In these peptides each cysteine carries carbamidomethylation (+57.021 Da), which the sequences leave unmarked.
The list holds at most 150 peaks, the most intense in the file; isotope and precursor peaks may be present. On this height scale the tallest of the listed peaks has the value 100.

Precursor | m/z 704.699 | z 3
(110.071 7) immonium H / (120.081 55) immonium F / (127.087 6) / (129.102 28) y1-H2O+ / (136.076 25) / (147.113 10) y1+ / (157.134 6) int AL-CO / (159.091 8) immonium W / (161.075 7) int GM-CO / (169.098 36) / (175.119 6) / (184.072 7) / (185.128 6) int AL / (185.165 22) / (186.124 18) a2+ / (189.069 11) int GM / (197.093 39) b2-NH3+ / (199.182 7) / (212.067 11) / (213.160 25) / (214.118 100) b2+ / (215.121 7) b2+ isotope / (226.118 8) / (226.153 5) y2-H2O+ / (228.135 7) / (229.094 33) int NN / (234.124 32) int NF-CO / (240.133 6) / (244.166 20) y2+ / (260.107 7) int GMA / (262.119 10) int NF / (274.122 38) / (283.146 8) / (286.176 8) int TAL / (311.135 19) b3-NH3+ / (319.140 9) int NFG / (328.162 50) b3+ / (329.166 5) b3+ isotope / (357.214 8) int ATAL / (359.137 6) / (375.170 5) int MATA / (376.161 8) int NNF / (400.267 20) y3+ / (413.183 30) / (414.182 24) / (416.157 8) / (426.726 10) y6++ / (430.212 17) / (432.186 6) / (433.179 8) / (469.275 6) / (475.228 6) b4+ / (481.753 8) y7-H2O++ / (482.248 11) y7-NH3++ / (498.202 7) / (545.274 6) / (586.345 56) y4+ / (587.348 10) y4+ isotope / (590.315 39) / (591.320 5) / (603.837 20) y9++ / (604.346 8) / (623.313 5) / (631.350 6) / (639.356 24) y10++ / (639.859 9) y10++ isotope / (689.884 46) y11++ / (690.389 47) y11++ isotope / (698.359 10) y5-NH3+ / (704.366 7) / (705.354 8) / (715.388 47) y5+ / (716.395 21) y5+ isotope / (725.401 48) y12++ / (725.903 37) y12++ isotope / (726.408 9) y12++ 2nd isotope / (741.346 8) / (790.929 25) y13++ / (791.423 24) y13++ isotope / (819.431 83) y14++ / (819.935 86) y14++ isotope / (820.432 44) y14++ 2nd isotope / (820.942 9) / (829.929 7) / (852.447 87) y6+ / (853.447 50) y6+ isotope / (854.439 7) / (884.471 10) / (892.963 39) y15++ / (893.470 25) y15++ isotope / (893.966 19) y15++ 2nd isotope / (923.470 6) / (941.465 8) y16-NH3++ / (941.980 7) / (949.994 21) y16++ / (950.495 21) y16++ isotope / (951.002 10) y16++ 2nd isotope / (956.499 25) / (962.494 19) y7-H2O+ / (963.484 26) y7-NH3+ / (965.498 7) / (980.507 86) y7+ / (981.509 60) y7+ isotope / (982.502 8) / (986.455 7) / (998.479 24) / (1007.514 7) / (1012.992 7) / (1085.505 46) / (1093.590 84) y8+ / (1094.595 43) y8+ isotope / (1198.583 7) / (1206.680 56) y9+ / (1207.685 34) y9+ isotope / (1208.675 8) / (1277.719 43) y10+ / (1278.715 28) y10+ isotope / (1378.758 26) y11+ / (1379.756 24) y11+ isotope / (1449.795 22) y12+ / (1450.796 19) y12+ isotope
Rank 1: VNNFGMATALIQHEWRPK
Confidence in the match: almost certain
Mods: none; Molecular formula: C95H146N28O25S; Theoretical neutral mass: 2111.0735 Da; Source protein: Voltage-dependent anion-selective channel protein (LOC101254065, A0A3Q7FHW8); Organism: Solanum lycopersicum; Precursor neutral mass: 2111.075 Da; Residues the ladder does not order: V1-N2

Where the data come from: The sample material stems from Solanum lycopersicum. Experimental condition: strain: Micro-Tom; material: stamens from 10 mm floral buds. The protease here was trypsin. The spectra were recorded on Q Exactive.